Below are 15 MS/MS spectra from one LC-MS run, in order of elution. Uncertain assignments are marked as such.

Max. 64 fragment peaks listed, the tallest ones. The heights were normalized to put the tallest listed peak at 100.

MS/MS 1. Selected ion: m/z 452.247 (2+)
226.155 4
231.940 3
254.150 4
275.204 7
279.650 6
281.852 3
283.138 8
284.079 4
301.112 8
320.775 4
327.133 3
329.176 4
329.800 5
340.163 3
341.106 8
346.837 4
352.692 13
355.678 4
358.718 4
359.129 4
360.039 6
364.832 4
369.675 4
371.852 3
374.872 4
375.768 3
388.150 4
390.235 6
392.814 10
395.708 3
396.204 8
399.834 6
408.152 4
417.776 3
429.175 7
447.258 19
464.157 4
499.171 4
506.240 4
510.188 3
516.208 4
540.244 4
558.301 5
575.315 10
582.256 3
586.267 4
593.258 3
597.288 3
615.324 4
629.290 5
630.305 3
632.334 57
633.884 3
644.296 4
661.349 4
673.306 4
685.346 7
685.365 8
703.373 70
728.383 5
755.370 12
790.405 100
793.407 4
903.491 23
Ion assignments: 275.204 [y2 +KK], 390.235 [y3 +D], 447.258 [y4 +G], 575.315 [y5 +Q], 632.334 [y6 +G], 703.373 [y7 +A], 790.405 [y8 +S], 395.708 [y8 2+], 329.176 [b4], 629.290 [b7 +QGD], 279.650 [y5-NH3 2+], 685.365 [y7-H2O], 254.150 [b3-H2O], 903.491 [parent], 301.112 [internal QGD]
Proposed sequence: LSAGQGDKK
Confidence in the match: 0.99

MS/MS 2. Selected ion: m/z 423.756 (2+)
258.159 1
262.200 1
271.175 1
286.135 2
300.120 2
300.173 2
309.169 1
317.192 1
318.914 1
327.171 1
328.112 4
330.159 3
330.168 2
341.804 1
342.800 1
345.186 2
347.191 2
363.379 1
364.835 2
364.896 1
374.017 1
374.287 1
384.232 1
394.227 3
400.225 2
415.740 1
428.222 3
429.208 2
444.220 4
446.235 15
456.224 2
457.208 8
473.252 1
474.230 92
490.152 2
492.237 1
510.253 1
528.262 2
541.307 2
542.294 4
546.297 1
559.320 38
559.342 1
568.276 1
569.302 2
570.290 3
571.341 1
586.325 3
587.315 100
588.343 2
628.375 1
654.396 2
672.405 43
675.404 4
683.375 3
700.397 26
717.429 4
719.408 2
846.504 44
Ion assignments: 258.159 [b2 +RT], 345.186 [b3 +S], 474.230 [b4 +E], 587.315 [b5 +L], 700.397 [b6 +I], 571.341 [y5-H2O], 456.224 [b4-H2O], 457.208 [b4-NH3], 569.302 [b5-H2O], 570.290 [b5-NH3], 683.375 [b6-NH3], 317.192 [a3], 446.235 [a4], 559.320 [a5], 672.405 [a6], 846.504 [parent], 330.168 [internal SEL]
Proposed sequence: RTSELIK
Confidence in the match: 0.90

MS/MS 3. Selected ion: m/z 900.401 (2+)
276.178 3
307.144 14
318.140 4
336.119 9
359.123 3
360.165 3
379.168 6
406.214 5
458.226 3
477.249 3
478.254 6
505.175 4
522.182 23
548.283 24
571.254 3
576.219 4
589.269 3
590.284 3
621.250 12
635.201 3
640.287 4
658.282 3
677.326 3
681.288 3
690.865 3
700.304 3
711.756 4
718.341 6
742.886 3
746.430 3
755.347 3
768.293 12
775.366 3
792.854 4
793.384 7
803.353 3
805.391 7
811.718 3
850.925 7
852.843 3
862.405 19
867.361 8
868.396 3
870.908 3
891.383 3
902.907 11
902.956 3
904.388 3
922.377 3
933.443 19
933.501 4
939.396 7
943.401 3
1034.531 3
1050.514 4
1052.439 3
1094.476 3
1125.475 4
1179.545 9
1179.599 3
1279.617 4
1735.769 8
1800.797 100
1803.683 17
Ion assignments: 307.144 [y2 +C[Carbamidomethyl]K], 406.214 [y3 +V], 477.249 [y4 +A], 548.283 [y5 +A], 677.326 [y6 +E], 805.391 [y8 +GA], 862.405 [y9 +G], 933.443 [y10 +A], 1179.545 [y12 +M[Oxidation]V], 590.284 [y12 2+], 336.119 [b3 +YGD], 522.182 [b5 +AD], 621.250 [b6 +V], 768.293 [b7 +M[Oxidation]], 867.361 [b8 +V], 1052.439 [b11 +AGG], 458.226 [y10-H2O 2+], 803.353 [b8-CH4SO], 868.396 [parent-CH4SO 2+], 891.383 [parent-H2O 2+]
Proposed sequence: YGDADVM[Oxidation]VAGGAEAAVC[Carbamidomethyl]K
Confidence in the match: 0.99

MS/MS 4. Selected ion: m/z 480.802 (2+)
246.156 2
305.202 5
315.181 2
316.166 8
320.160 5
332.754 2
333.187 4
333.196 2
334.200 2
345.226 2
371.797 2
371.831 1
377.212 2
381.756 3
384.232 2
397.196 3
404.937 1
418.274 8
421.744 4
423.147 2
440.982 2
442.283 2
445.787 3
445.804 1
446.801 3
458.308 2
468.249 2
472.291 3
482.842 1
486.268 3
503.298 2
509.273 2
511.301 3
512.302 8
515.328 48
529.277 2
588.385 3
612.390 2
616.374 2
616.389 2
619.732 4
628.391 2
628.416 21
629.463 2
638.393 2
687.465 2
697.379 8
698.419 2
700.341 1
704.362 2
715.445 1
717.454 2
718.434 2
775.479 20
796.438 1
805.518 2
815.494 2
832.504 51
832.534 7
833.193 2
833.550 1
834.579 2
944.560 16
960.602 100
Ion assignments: 246.156 [y2 +AR], 345.226 [y3 +V], 458.308 [y4 +L], 515.328 [y5 +G], 628.416 [y6 +I], 775.479 [y7 +F], 832.504 [y8 +G], 333.196 [b3 +KGF], 503.298 [b5 +IG], 616.389 [b6 +L], 715.445 [b7 +V], 315.181 [b3-H2O], 316.166 [b3-NH3], 486.268 [b5-NH3], 698.419 [b7-NH3], 305.202 [a3], 588.385 [a6], 472.291 [parent-NH3 2+], 960.602 [parent]
Proposed sequence: KGFIGLVAR
Confidence in the match: 0.99

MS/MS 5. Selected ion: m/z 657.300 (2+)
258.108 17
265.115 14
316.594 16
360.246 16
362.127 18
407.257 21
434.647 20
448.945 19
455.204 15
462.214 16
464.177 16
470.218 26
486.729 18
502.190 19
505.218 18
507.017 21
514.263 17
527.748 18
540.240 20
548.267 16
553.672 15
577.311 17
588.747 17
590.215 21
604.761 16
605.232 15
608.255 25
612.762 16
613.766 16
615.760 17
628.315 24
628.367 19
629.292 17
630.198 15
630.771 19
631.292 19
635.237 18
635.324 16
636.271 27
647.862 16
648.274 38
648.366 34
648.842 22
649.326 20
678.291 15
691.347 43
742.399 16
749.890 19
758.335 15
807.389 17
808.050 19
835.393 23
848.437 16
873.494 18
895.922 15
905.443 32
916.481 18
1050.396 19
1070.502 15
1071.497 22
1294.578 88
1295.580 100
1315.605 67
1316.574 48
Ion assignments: 577.311 [y5], 691.347 [y6 +N], 1070.502 [y9 +TYD], 905.443 [y8-CH4SO], 605.232 [b5-H2O]
Proposed sequence: GWTYDNIAAM[Oxidation]R
Confidence in the match: 0.90

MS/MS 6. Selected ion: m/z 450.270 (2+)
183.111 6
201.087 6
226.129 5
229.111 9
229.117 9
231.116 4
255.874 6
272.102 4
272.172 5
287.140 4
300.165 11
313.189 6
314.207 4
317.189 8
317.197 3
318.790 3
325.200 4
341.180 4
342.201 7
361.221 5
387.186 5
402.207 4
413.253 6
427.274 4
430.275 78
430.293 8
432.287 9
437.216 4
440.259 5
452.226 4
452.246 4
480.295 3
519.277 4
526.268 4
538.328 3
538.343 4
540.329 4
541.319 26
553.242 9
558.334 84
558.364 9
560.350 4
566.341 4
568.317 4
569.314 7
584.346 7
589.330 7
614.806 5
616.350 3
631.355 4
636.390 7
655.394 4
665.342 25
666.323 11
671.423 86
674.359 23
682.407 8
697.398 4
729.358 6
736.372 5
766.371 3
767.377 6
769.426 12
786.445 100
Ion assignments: 430.275 [y4], 558.334 [y5 +Q], 671.423 [y6 +L], 786.445 [y7 +D], 229.117 [b2 +LD], 342.201 [b3 +L], 300.165 [y3-NH3], 413.253 [y4-NH3], 452.246 [b4-H2O], 314.207 [a3], 313.189 [internal QLA]
Proposed sequence: LDLQLAAR
Confidence in the match: 0.99

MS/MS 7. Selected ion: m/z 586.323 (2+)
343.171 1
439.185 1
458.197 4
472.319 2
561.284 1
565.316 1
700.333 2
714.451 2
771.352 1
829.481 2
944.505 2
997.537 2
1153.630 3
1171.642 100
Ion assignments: 472.319 [y4], 714.451 [y6 +LE], 829.481 [y7 +D], 944.505 [y8 +D], 343.171 [b3 +ARD], 458.197 [b4 +D], 700.333 [b6 +LE], 771.352 [b7 +A], 997.537 [b9 +IL], 1171.642 [parent]
Proposed sequence: ARDDLEAILR
Confidence in the match: 0.90

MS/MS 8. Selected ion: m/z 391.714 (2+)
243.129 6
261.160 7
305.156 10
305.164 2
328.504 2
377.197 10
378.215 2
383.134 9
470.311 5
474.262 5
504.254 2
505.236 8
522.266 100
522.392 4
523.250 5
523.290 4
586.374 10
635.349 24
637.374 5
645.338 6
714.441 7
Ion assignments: 261.160 [y2 +NK], 243.129 [b2 +LE], 522.266 [b5 +AAH], 504.254 [b5-H2O]
Proposed sequence: LEAAHNK
Confidence in the match: 0.35

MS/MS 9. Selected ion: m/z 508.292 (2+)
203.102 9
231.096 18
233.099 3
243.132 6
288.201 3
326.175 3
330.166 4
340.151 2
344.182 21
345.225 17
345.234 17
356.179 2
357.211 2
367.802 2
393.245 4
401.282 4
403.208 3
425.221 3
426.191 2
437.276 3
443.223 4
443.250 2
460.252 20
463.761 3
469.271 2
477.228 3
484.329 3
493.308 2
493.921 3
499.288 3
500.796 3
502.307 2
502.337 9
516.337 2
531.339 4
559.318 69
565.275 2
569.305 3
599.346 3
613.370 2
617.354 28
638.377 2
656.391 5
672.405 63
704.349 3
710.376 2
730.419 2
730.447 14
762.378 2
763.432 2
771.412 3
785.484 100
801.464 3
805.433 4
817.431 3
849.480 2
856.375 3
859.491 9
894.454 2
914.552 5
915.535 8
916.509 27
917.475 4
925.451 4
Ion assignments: 288.201 [y2 +LR], 345.225 [y3 +G], 460.252 [y4 +D], 559.318 [y5 +V], 672.405 [y6 +L], 785.484 [y7 +I], 393.245 [y7 2+], 231.096 [b2 +TE], 344.182 [b3 +I], 443.223 [y4-NH3], 326.175 [b3-H2O], 710.376 [b7-H2O], 203.102 [a2], 499.288 [parent-H2O 2+], 243.132 [internal EI]
Proposed sequence: TEILVDGLR
Confidence in the match: 0.99

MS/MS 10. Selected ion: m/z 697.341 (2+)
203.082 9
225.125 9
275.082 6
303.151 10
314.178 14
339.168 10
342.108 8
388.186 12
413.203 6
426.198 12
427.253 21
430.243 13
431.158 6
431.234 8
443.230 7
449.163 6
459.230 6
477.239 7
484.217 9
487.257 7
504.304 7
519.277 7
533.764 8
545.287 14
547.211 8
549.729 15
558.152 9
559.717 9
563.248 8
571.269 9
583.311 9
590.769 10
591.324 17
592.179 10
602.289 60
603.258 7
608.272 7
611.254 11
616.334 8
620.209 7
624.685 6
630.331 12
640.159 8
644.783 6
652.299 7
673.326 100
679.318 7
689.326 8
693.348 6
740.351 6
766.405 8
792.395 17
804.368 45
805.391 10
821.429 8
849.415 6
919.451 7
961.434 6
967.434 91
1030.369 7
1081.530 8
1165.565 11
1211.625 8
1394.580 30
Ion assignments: 430.243 [y4], 602.289 [y6 +GD], 673.326 [y7 +A], 804.368 [y8 +M], 967.434 [y9 +Y], 484.217 [y9 2+], 427.253 [b4], 792.395 [b7 +YMA], 849.415 [b8 +G], 519.277 [internal IELY]
Proposed sequence: AIELYMAGDPASR
Confidence in the match: 0.99

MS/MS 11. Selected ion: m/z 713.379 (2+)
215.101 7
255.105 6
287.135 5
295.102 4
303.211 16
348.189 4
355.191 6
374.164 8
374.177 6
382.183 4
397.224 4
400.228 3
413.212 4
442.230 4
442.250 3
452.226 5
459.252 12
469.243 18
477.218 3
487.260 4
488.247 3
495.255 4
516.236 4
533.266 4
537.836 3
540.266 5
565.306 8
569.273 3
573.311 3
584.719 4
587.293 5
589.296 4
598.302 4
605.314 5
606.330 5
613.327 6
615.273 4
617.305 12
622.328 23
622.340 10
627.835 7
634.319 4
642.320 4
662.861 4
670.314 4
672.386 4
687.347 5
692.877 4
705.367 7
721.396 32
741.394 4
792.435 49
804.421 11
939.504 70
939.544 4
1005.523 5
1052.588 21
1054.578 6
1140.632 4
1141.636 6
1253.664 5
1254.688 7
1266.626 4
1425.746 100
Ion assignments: 303.211 [y2 +KR], 565.306 [y4 +FD], 622.328 [y5 +G], 721.396 [y6 +V], 792.435 [y7 +A], 939.504 [y8 +F], 1052.588 [y9 +L], 1253.664 [y11 +NS], 662.861 [y12 2+ +A], 287.135 [b3 +TAN], 374.164 [b4 +S], 487.260 [b5 +L], 634.319 [b6 +F], 705.367 [b7 +A], 804.421 [b8 +V], 400.228 [y3-H2O], 605.314 [y5-NH3], 469.243 [b5-H2O], 687.347 [b7-H2O], 617.305 [b12-H2O 2+], 459.252 [a5], 1425.746 [parent], 348.189 [internal SLF]
Proposed sequence: TANSLFAVGFDKR
Confidence in the match: 0.99

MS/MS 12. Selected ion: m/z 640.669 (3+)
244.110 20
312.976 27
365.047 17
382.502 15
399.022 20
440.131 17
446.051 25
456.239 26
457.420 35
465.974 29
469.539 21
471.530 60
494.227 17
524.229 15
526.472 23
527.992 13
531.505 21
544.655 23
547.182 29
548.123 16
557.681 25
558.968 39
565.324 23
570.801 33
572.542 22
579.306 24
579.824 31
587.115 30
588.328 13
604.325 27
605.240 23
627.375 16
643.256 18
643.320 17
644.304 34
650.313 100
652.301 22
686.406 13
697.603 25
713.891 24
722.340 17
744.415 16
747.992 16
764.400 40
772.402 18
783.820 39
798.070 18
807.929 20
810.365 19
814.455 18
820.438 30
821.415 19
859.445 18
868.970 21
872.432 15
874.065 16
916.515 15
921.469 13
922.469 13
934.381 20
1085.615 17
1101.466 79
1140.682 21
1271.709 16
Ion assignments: 494.227 [y4], 650.313 [y6 +VG], 921.469 [y9 +TGL], 772.402 [b8], 579.306 [b13 2+], 713.891 [b16 2+ +LVG], 807.929 [b18 2+ +GM], 859.445 [y18-NH3 2+], 456.239 [b10-NH3 2+], 570.801 [b13-NH3 2+], 744.415 [a8], 922.469 [y9 isotope]
Proposed sequence: ANPPHVGVVGATGLVGGMMR
Confidence in the match: 0.90

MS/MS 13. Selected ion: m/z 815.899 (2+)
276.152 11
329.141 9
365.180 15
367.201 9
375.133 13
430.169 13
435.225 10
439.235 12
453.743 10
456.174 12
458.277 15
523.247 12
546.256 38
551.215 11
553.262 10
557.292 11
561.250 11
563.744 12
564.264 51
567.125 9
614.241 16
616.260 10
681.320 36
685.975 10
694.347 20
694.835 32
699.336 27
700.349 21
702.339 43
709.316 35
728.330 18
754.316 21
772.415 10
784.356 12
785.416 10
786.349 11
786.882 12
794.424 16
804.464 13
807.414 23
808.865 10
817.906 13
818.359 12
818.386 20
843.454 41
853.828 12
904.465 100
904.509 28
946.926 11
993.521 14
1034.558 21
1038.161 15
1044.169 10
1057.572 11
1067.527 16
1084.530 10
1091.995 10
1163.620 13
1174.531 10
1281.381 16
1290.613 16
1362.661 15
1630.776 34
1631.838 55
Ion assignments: 458.277 [y4], 807.414 [y6 +WY], 904.465 [y7 +P], 1067.527 [y8 +Y], 564.264 [b5], 546.256 [b5-H2O], 709.316 [b6-H2O], 1630.776 [parent], 456.174 [internal EYY]
Proposed sequence: LGTEYYPWYPSVR
Confidence in the match: 0.90

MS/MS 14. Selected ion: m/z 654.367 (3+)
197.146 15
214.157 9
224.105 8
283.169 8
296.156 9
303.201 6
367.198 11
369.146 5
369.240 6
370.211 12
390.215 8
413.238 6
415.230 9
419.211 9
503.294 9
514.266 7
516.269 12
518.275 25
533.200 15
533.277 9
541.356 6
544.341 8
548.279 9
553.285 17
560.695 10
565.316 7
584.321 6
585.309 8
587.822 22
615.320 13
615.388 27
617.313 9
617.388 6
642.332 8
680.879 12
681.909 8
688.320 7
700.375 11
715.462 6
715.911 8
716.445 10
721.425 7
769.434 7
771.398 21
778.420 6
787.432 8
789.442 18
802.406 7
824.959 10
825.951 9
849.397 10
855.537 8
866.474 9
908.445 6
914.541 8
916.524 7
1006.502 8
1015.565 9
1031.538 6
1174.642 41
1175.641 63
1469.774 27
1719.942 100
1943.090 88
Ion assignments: 303.201 [y3 +VGK], 544.341 [y6 +AAV], 615.388 [y7 +A], 914.541 [y10 +AEV], 1174.642 [y12 +PY], 587.822 [y12 2+], 715.911 [y15 2+ +AGK], 789.442 [y16 2+ +F], 824.959 [y17 2+ +A], 1719.942 [y18 +A], 787.432 [b8], 413.238 [y9-H2O 2+], 296.156 [b3-NH3], 367.198 [b4-NH3], 514.266 [b5-NH3], 584.321 [b6-H2O], 585.309 [b6-NH3], 642.332 [b7-NH3], 769.434 [b8-H2O], 866.474 [b9-H2O], 615.320 [b12-H2O 2+], 700.375 [b14-H2O 2+], 771.398 [b16-H2O 2+], 214.157 [a2]
Proposed sequence: QIAAFAGKPYAEVAAAVVGK
Confidence in the match: 0.90

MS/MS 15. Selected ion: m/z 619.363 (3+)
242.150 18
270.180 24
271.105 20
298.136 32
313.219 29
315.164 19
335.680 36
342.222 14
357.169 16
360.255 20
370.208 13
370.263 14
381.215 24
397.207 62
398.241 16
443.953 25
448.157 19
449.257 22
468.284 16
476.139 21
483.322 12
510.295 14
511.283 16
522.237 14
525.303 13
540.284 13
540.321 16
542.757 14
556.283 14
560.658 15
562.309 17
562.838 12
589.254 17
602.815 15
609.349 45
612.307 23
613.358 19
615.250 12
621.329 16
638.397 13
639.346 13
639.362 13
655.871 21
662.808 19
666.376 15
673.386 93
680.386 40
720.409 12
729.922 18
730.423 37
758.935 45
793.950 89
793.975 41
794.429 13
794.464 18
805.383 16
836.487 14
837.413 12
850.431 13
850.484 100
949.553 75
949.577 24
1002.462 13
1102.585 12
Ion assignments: 609.349 [y5], 680.386 [y6 +A], 850.484 [y8 +GI], 949.553 [y9 +V], 673.386 [y13 2+], 729.922 [y14 2+ +L], 793.950 [y16 2+ +AG], 270.180 [b3 +GIV], 398.241 [b5 +AG], 613.358 [parent-H2O 3+], 242.150 [internal AGL], 298.136 [internal PEA], 397.207 [internal GLPE]
Proposed sequence: GIVAGLPEAVVGIAPHSLR
Confidence in the match: 0.90

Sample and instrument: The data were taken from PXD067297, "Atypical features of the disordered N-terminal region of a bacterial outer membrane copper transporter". The sample originates from Caulobacter vibrioides NA1000. The sample: strain: NA1000; medium: PYE. The digest was prepared with trypsin. Measured on timsTOF Pro.